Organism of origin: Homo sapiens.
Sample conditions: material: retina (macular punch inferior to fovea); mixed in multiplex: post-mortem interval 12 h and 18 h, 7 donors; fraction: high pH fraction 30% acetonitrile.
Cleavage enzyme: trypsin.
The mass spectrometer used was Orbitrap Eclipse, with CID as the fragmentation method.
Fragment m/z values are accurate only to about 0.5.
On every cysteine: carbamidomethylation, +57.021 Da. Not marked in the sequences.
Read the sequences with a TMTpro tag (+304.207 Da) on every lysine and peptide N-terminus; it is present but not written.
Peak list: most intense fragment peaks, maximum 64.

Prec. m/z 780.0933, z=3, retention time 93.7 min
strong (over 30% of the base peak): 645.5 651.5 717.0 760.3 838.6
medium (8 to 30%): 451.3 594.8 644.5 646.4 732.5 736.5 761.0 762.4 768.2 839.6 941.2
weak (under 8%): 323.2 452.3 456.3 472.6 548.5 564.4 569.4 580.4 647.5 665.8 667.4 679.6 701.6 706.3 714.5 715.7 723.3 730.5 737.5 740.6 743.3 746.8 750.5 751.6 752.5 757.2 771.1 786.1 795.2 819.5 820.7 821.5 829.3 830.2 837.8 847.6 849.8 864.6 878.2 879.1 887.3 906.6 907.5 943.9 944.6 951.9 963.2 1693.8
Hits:
#1 NPVVMVDEIMSSSPPK (confidence 99%)
Mods: only the fixed ones | Theoretical neutral mass: 2337.2569 Da | Intensity explained: 62% | Backbone bonds with an ion: 9 of 15 | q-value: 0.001 | Measured neutral mass: 2337.258 Da
Fragment annotation:
323.2: y3²⁺
451.3: y1
452.3: y1 13C
548.5: y2
594.8: b8²⁺
645.5: y3
646.4: y3 13C
651.5: b9²⁺
717.0: b10²⁺
732.5: y4
751.6: b11-H2O²⁺
760.3: b11²⁺
819.5: y5
838.6: b13-H2O²⁺
847.6: b13²⁺
906.6: y6
907.5: y6 13C
944.6: b6
1693.8: b13